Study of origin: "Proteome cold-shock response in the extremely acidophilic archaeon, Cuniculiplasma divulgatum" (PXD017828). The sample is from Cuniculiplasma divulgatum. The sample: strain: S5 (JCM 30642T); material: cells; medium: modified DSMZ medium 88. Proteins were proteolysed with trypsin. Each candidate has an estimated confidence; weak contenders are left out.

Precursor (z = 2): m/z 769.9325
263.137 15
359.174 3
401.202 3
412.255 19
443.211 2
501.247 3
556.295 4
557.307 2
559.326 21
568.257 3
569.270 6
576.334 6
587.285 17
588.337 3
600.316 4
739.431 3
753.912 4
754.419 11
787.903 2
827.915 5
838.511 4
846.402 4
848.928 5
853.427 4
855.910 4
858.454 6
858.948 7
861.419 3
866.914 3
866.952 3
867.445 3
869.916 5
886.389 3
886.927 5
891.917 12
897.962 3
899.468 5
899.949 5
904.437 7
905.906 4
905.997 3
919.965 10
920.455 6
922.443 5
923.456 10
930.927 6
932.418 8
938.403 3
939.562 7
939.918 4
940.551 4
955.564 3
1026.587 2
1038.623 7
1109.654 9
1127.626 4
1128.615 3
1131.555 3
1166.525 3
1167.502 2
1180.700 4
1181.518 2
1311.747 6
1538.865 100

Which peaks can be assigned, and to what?
y4 = 412.255, y7 +VEV = 739.431, y8 +V = 838.511, y9 +T = 939.562, y10 +V = 1038.623, y11 +A = 1109.654, y12 +A = 1180.700, y13 +M = 1311.747, b3 +NIM = 359.174, b5 +AA = 501.247, b6 +V = 600.316, b11 = 1127.626, parent = 1538.865

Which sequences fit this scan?
NIMAAVTVVEVPPAK - 0.99

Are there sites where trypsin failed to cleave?
Zero missed sites.

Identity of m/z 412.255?
m/z 412.255 is identified as y4, representing the last 4 residues (PPAK), charge 1+.

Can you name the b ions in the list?
b3, b5, b6 and b11.